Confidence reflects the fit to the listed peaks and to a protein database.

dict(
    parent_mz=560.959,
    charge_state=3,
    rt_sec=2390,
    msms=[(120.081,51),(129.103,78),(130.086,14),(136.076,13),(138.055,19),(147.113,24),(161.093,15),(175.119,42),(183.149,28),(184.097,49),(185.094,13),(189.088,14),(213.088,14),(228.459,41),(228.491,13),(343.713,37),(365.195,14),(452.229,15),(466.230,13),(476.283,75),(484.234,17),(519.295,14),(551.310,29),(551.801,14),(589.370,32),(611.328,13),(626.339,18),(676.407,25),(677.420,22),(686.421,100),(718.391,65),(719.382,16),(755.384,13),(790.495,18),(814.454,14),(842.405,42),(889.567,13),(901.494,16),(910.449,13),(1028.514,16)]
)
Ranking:
1. M(ox)EKEKEGFPITSLR (highly likely)
Modifications: oxidation on M1
Calculated mass: 1679.8553 Da
Cleavages seen: 4 of 13
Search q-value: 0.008
Order not shown by the fragments: M1-F8, T11-L13
Interpreted peaks: F immonium 120.08; y1 175.12; b2-CH4SO 213.09; y6++ 343.71; y4 476.28; y5 589.37; y6 686.42

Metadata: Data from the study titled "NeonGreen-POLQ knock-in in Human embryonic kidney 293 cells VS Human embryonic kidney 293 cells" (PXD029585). The sample derives from Homo sapiens. Conditions of this sample: strain: HEK-293T; material: nuclear extract; extract: mNeonGreen-Trap immunoprecipitation. Digestion was done with trypsin. The mass spectrometer used was Orbitrap Exploris 480, with HCD as the fragmentation method.